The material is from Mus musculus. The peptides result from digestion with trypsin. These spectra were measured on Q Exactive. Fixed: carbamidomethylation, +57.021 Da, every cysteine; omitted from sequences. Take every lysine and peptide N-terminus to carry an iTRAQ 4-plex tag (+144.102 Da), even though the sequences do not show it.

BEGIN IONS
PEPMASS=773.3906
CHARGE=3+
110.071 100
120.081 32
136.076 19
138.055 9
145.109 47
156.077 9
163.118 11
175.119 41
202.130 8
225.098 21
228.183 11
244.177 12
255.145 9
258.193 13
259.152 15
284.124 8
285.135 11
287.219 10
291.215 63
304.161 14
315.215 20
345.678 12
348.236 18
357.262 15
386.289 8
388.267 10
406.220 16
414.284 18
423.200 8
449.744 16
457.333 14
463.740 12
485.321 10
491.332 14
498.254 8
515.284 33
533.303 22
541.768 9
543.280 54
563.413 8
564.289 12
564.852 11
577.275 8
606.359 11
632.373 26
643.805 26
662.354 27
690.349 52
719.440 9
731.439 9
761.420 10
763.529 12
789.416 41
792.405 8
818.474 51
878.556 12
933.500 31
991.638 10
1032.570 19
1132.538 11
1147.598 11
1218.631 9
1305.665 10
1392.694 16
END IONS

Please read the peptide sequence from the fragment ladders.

Precursor: m/z 773.3906; charge: 3+; neutral mass: 2317.150 Da.

y series, C-terminal residue first, counted from water plus a proton (19.018):
y1 175.119: +156.101 = R
y? 533.303: +358.184 = an unread stretch
y? 632.373: +99.070 = V
y? 731.439: +99.066 = V
y? 818.474: +87.035 = S
y? 933.500: +115.026 = D
y? 1032.570: +99.070 = V
y? 1147.598: +115.028 = D
y? 1218.631: +71.033 = A
y? 1305.665: +87.034 = S
y? 1392.694: +87.029 = S
Subtracting the last y ion from MH+: 925.46 = an unread stretch

b-ion ladder, read starting at the N-terminus, from a single proton (1.007):
b1 259.152: +258.145 = N with the terminal +144.10
b2 406.220: +147.068 = F
b3 543.280: +137.060 = H
b4 690.349: +147.069 = F
b5 789.416: +99.067 = V

Given the precursor mass, the b ion at 789.416 and the y ion at 1392.694 break bonds that are 137.05 apart: H

Putting the steps together: NFHFVHSSADVDSVV<gap 358.184>R. This is not a full sequence.

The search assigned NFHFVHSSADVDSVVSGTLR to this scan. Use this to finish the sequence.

358.184 Da is SGTL, whose residues add up to 358.185.
Whole peptide: calculated 2317.157 Da, measured 2317.150.

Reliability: 99%
Fragment assignments: 175.119 is y1+, 533.303 is y5+, 632.373 is y6+, 731.439 is y7+, 818.474 is y8+, 933.500 is y9+, 1032.570 is y10+, 1147.598 is y11+, 1218.631 is y12+, 1305.665 is y13+, 1392.694 is y14+, 259.152 is b1+, 406.220 is b2+, 543.280 is b3+, 690.349 is b4+, 345.678 is b4++, 789.416 is b5+, 463.740 is b6++, 643.805 is b10++, 498.254 is b7-H2O++, 541.768 is b8-H2O++, 515.284 is a3+, 662.354 is a4+, 761.420 is a5+, 225.098 is HS internal, 285.135 is FH internal, 110.071 is Imm-H, 120.081 is Imm-F, 145.109 is cleaved tag